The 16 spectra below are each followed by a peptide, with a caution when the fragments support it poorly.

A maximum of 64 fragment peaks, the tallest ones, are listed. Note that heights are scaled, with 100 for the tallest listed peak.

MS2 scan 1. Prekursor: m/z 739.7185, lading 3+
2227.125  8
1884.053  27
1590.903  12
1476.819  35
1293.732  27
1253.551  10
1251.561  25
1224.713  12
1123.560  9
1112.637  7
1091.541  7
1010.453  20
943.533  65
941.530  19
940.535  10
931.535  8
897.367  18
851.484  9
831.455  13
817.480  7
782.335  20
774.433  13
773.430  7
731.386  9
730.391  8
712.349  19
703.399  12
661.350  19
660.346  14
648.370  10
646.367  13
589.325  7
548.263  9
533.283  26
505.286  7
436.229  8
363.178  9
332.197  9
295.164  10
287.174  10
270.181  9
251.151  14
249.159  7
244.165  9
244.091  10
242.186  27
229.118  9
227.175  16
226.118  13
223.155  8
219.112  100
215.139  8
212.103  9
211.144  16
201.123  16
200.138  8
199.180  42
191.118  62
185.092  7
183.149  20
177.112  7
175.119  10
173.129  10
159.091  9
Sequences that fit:
  (cam)-LVPLLDTGDIIIDGGNSEYR (40%)
  another sequence or form (60%)
Peak labels: {"242.186": "a(2)", "782.335": "y(7)", "1010.453": "y(9)", "897.367": "y(8)", "175.119": "y(1)", "270.181": "b(2)"}

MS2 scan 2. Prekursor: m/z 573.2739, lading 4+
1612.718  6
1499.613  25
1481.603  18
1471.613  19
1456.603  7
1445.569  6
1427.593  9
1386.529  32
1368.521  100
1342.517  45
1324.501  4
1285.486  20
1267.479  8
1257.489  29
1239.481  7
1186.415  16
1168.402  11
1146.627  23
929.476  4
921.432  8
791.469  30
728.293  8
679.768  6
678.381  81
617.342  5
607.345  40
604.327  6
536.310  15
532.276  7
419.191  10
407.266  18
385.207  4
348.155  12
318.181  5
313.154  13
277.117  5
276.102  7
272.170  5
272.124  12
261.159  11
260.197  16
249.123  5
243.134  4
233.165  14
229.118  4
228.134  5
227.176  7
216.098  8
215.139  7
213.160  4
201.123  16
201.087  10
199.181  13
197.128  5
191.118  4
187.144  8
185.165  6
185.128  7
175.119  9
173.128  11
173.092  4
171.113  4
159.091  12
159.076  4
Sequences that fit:
  SQDAEVGDGTTSVTLLAAEFLK, carrying a calcium ion in place of two protons (+37.947 Da) at an undetermined site (40%)
  another sequence or form (60%)
Peak labels: {"1368.521": "b(14)-H2O", "678.381": "y(6)", "607.345": "y(5)", "1386.529": "b(14)", "791.469": "y(7)", "1257.489": "a(13)", "1499.613": "b(15)", "1285.486": "b(13)", "1471.613": "a(15)", "1481.603": "b(15)-H2O", "407.266": "y(3)", "201.123": "internal VT", "260.197": "y(2)", "1186.415": "b(12)", "536.310": "y(4)", "233.165": "internal FL-CO", "199.181": "internal LL-CO", "348.155": "internal AEF", "272.124": "internal AAE", "173.128": "internal VT-CO", "1168.402": "b(12)-H2O", "261.159": "internal FL", "419.191": "internal AAEF", "201.087": "internal AE", "187.144": "internal TL-CO", "1267.479": "b(13)-H2O", "216.098": "b(2)", "215.139": "internal TL", "227.176": "internal LL", "185.128": "internal LA", "277.117": "internal EF", "249.123": "internal EF-CO", "197.128": "internal TL-H2O", "229.118": "internal EV", "159.076": "internal GT", "173.092": "internal AE-CO", "385.207": "internal LAAE"}

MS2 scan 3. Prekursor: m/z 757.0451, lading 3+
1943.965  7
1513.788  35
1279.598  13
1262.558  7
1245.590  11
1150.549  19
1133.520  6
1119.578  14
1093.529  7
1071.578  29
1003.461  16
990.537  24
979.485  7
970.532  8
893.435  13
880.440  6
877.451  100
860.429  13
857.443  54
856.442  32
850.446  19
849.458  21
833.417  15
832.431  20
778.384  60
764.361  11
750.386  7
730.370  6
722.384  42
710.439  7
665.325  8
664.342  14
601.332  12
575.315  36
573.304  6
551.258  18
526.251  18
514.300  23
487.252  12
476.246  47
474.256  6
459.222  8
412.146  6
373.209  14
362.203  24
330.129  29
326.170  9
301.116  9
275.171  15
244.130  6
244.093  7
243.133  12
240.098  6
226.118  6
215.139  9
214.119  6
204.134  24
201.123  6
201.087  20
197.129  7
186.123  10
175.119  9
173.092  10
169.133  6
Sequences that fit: unknown

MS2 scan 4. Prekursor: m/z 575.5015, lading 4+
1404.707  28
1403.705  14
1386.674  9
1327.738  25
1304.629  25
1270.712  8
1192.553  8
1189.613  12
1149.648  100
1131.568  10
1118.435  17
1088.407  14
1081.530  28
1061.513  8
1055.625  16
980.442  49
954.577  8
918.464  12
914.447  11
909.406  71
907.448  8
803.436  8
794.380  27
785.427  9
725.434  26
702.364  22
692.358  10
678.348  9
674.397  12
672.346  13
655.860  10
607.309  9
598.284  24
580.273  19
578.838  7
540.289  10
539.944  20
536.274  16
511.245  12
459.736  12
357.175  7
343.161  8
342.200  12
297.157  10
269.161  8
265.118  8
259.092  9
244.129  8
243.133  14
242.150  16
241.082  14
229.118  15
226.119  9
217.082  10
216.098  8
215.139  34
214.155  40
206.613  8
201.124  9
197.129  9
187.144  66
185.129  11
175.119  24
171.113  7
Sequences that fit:
  (cam)-KEEEEEEEEYDEGSNLKR (25%)
  K(cam)EEEEEEEEYDEGSNLKR (5%)
  another sequence or form (70%)
The fragments leave the site open.
Peak labels, assuming the first: {"1081.530": "y(9)", "175.119": "y(1)", "674.397": "y(6)", "459.736": "y(8)++", "918.464": "y(8)", "297.157": "b(2)-H2O", "785.427": "y(7)-H2O", "1192.553": "y(10)-H2O", "803.436": "y(7)"}

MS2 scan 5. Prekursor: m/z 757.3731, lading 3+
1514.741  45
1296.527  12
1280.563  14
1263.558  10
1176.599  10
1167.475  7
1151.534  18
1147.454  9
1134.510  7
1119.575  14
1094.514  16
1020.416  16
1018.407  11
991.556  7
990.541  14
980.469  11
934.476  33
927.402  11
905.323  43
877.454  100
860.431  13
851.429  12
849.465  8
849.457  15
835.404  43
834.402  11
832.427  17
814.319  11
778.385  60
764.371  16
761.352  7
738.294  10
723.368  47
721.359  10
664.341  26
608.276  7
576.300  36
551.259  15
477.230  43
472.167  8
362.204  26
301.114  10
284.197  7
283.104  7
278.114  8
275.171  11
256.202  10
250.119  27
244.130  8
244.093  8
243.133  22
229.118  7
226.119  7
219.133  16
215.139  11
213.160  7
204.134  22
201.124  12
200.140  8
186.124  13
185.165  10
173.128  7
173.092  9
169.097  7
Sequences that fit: no peptide assigned

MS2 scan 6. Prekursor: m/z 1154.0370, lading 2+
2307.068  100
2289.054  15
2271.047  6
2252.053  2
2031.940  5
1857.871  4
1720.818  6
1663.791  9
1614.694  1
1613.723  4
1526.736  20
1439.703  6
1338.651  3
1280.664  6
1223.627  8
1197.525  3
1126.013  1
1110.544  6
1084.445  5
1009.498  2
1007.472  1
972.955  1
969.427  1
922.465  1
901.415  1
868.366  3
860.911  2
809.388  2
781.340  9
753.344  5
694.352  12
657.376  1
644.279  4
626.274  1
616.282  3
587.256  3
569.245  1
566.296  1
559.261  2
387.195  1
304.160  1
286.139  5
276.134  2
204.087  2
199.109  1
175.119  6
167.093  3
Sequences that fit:
  FQSSHH(cam)STDITSLDQYVER (70%)
  another sequence or form (30%)
Peak labels: {"2307.068": "p", "1526.736": "y(13)", "694.352": "y(5)", "781.340": "b(6)", "1223.627": "y(10)", "1720.818": "y(14)", "1110.544": "y(9)", "175.119": "y(1)", "1439.703": "y(12)", "1084.445": "b(9)", "2031.940": "y(17)", "753.344": "a(6)", "1857.871": "y(15)", "1613.723": "b(14)", "1197.525": "b(10)", "1338.651": "y(11)", "868.366": "b(7)", "587.256": "b(5)", "559.261": "a(5)", "1009.498": "y(8)", "860.911": "y(14)++", "809.388": "y(6)", "276.134": "b(2)", "569.245": "b(5)-H2O", "566.296": "y(4)", "922.465": "y(7)", "304.160": "y(2)", "972.955": "y(16)++", "1007.472": "y(17)-H2O++", "969.427": "b(8)"}

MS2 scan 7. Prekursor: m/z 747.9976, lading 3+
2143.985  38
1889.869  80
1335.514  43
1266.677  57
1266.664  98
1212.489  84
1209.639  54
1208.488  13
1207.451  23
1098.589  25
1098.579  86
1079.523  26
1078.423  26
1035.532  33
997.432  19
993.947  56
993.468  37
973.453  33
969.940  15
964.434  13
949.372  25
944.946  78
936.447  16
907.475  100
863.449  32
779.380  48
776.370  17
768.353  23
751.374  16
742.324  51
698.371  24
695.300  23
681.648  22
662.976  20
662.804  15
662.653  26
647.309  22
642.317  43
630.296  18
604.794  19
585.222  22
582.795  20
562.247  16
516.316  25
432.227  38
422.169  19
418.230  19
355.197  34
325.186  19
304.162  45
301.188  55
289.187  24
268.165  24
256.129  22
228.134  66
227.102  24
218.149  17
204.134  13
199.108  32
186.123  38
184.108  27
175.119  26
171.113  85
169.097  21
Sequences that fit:
  (cam)-GRELEHKQEEEEEEEER (50%)
  GRELE(cam)HKQEEEEEEEER (10%)
  GRE(cam)LEHKQEEEEEEEER (10%)
  another sequence or form (30%)
The fragments leave the site open.
Peak labels, assuming the first: {"907.475": "b(7)", "742.324": "p-NH3+++", "779.380": "b(6)", "304.162": "y(2)", "642.317": "b(5)", "1335.514": "y(10)", "1035.532": "b(8)", "175.119": "y(1)", "1078.423": "y(8)", "949.372": "y(7)", "1207.451": "y(9)", "647.309": "b(10)++", "582.795": "b(9)++", "776.370": "b(12)++", "562.247": "y(4)"}

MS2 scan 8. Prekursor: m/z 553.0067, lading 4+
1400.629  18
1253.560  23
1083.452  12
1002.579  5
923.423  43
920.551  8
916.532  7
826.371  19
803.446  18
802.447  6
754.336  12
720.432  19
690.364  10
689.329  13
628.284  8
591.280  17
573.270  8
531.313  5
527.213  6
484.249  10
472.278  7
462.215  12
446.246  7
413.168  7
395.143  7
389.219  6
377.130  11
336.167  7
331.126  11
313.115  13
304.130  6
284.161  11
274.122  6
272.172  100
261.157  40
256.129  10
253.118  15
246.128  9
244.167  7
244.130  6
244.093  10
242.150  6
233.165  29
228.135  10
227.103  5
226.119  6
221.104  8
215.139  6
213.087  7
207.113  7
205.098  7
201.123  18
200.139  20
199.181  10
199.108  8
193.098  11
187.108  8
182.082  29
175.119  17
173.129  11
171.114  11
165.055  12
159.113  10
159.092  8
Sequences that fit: no peptide assigned

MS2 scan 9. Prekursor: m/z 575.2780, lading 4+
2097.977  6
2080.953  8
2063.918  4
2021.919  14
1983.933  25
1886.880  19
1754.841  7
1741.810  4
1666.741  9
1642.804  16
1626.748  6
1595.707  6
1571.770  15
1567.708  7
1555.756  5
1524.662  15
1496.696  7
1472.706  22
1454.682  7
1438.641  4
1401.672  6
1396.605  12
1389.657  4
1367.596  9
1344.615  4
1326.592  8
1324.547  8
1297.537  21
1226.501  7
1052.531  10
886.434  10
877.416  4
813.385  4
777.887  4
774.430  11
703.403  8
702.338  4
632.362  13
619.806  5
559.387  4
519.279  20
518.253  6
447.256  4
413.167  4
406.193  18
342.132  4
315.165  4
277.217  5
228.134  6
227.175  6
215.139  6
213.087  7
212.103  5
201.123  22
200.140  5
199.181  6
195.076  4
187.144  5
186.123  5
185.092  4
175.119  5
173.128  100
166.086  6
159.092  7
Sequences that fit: no reliable match

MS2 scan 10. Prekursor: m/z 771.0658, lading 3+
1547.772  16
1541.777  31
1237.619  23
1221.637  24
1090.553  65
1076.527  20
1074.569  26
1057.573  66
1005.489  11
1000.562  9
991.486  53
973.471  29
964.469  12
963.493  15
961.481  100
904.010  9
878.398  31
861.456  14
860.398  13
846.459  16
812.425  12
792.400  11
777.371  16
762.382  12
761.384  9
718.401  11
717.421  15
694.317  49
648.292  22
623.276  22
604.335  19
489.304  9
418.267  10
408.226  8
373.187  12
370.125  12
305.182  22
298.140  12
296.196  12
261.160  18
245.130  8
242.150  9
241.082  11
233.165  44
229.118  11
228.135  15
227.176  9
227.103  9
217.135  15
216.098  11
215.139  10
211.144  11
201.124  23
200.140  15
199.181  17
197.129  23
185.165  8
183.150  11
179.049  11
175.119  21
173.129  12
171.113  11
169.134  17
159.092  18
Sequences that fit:
  (cam)-VAEEHAPSIVFIDEIDAIGTK (55%)
  VAEEH(cam)APSIVFIDEIDAIGTK (10%)
  another sequence or form (35%)
The fragments leave the site open.
Peak labels, assuming the first: {"961.481": "y(9)", "1090.553": "b(10)", "991.486": "b(9)", "694.317": "b(6)", "233.165": "internal FI-CO", "878.398": "b(8)", "973.471": "b(9)-H2O", "1074.569": "y(10)", "1221.637": "y(11)", "201.124": "y(4)-NH3++", "1237.619": "b(11)", "623.276": "b(5)", "305.182": "y(3)", "604.335": "y(6)", "261.160": "internal FI", "846.459": "y(8)", "963.493": "a(9)", "717.421": "y(7)", "200.140": "a(2)", "228.135": "b(2)", "860.398": "b(8)-H2O", "229.118": "internal ID", "171.113": "internal IG", "418.267": "y(4)", "242.150": "internal AIG", "489.304": "y(5)"}

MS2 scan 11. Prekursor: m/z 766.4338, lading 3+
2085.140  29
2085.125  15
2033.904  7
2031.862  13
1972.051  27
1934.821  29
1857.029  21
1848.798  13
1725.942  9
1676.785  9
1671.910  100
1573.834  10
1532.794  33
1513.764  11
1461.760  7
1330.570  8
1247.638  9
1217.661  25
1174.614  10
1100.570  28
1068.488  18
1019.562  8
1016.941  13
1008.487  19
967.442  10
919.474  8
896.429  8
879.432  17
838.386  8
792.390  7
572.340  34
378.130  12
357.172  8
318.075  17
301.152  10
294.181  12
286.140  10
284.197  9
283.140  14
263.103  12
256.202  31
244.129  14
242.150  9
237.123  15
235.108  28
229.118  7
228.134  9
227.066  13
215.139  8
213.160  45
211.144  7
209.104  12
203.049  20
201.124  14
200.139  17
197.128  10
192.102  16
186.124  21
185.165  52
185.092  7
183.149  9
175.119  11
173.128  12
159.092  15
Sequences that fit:
  LVIN(deam)GKPITIFQERDPTNIK (85%)
  another sequence or form (15%)
PTMs: deamidation on N4; Bond coverage: 9 of 19
Peak labels: {"1671.910": "y(14)", "185.165": "a(2)", "213.160": "b(2)", "572.340": "y(5)", "2085.140": "y(18)", "1100.570": "y(9)", "1972.051": "y(17)", "1857.029": "y(16)", "301.152": "internal N(deam)GK", "286.140": "internal IN(deam)G", "1725.942": "b(15)", "1247.638": "y(10)", "1019.562": "b(18)++", "1461.760": "y(12)"}

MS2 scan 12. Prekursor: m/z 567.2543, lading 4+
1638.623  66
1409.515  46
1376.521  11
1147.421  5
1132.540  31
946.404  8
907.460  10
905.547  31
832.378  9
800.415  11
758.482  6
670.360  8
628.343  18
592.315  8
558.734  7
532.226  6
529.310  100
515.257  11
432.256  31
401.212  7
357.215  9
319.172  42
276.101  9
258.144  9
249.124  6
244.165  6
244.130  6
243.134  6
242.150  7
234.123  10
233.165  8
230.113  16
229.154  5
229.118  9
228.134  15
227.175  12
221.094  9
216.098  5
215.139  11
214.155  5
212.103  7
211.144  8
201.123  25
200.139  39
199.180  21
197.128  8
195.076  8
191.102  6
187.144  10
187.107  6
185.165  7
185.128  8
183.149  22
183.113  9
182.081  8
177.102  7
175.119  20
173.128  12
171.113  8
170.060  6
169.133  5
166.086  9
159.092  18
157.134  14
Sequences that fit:
  TQPYDVYDQVEFDVPIGSR, carrying a calcium ion in place of two protons (+37.947 Da) at an undetermined site (40%)
  another sequence or form (60%)
Peak labels: {"529.310": "y(5)", "1638.623": "b(13)", "319.172": "y(3)", "432.256": "y(4)", "175.119": "y(1)", "230.113": "b(2)", "1376.521": "b(11)", "258.144": "internal IGS", "212.103": "b(2)-H2O"}

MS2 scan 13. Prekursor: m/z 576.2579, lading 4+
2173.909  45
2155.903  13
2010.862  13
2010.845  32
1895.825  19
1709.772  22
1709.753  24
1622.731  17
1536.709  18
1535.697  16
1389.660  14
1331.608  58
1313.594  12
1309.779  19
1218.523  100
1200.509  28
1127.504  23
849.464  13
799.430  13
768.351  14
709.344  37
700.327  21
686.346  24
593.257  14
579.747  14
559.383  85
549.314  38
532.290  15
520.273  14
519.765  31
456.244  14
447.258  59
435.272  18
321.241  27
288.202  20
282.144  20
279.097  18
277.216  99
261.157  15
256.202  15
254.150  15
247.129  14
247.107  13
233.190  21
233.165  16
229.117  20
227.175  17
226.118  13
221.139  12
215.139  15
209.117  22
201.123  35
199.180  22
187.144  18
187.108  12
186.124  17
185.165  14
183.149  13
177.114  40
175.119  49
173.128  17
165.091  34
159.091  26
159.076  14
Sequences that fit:
  KYDADSSGFISAAELC(cam)NFLR + a calcium ion in place of two protons (+37.947 Da) (site open) (90%)
Peak labels: {"1218.523": "y(10)", "1331.608": "y(11)", "175.119": "y(1)", "2173.909": "y(19)", "549.314": "y(4)", "709.344": "y(5)", "1200.509": "y(10)-H2O", "1709.772": "y(15)", "288.202": "y(2)", "1895.825": "y(17)", "1536.709": "y(13) 13C", "435.272": "y(3)", "1622.731": "y(14)", "1535.697": "y(13)", "532.290": "y(4)-NH3", "593.257": "b(5)", "768.351": "y(13)++", "2010.862": "y(18)", "2155.903": "y(19)-H2O", "1313.594": "b(13)"}

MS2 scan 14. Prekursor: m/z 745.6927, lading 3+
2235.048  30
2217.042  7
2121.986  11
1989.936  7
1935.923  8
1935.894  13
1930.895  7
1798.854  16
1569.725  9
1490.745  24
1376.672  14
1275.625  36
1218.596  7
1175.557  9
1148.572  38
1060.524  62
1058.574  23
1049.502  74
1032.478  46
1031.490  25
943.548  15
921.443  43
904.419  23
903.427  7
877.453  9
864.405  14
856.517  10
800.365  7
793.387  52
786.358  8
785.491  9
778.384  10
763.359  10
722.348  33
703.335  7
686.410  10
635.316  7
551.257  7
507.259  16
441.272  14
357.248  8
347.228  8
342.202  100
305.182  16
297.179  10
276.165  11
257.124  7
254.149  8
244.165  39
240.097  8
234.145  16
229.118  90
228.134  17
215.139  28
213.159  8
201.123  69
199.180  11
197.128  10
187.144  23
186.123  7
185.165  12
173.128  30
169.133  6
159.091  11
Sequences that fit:
  LGEHNINVLEGNEQFVDSAK with a sodium ion in place of a proton (+21.982 Da) (unlocalised) (40%)
  another sequence or form (60%)
Peak labels: {"201.123": "y(2)-NH3", "305.182": "y(3)", "1798.854": "y(16)", "2121.986": "y(19)", "778.384": "b(7)", "1569.725": "b(14)", "877.453": "b(8)", "1935.923": "y(17)", "1930.895": "b(17)", "551.257": "b(5)"}

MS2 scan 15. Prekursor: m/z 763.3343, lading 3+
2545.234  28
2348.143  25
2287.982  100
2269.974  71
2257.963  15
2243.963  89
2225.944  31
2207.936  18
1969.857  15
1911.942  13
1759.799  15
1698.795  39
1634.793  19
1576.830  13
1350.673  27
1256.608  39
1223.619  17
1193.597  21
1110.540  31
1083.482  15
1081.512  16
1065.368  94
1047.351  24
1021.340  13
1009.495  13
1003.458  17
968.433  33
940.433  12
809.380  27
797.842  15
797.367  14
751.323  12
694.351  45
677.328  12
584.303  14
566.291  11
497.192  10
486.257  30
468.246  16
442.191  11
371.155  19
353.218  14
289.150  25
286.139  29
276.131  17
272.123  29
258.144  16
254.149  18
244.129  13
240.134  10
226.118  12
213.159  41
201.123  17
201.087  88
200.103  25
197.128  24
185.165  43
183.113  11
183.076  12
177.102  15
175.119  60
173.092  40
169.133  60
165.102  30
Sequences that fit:
  FQSSHHSTDITSLDQYVER with a potassium ion in place of a proton (+37.956 Da) (unlocalised) (40%)
  another sequence or form (60%)
Peak labels: {"2287.982": "p", "1065.368": "b(9)", "175.119": "y(1)", "694.351": "y(5)", "1110.540": "y(9)", "809.380": "y(6)", "1047.351": "b(9)-H2O", "1223.619": "y(10)", "276.131": "b(2)", "797.842": "b(14)++", "1009.495": "y(8)", "677.328": "y(5)-NH3", "566.291": "y(4)"}

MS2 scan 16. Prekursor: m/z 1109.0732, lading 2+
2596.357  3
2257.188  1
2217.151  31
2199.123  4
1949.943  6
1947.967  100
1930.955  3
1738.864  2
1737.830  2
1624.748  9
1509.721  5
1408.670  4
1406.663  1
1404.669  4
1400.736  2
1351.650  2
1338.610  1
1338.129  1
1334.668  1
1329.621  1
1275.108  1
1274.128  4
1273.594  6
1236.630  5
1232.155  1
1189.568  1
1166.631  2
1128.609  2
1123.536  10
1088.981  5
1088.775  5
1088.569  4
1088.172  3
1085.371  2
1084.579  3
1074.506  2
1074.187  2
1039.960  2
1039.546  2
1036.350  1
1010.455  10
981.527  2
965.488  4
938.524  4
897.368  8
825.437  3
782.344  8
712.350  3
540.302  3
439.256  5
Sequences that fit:
  (cam)-LVPLLDTGDIIIDGGNSEYR (75%)
  another sequence or form (25%)
Peak labels: {"1947.967": "y(18)", "2217.151": "p", "1123.536": "y(10)", "1010.455": "y(9)", "1624.748": "y(15)", "897.368": "y(8)", "782.344": "y(7)", "1509.721": "y(14)", "439.256": "internal PLLD", "1236.630": "y(11)", "1408.670": "y(13)", "965.488": "y(18)-H2O++", "1930.955": "y(18)-NH3", "540.302": "internal PLLDT", "1737.830": "y(16)", "981.527": "b(9)", "1351.650": "y(12)"}

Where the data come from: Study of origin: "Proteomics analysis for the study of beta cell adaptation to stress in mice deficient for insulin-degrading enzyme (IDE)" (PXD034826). Species sampled: Mus musculus. The study asks how deficiency of insulin-degrading enzyme (IDE) affects protein homeostasis and the unfolded protein response in pancreatic beta cells. Islets from three IDE knockout and three wild-type non-obese diabetic (NOD) mice were compared by label-free proteomics, each sample injected three times. Islets (~100 per mouse) lysed in RIPA, ethanol-precipitated, reduced/alkylated (TCEP/CAA), trypsin digested; nanoLC on 50 cm C18 column, 180 min gradient, Q Exactive Plus, top-10 data-dependent HCD, triplicate injections. The proteins underwent trypsin digestion. The peak lists were processed by MaxQuant, which moves fragments of known charge to their 1+ m/z.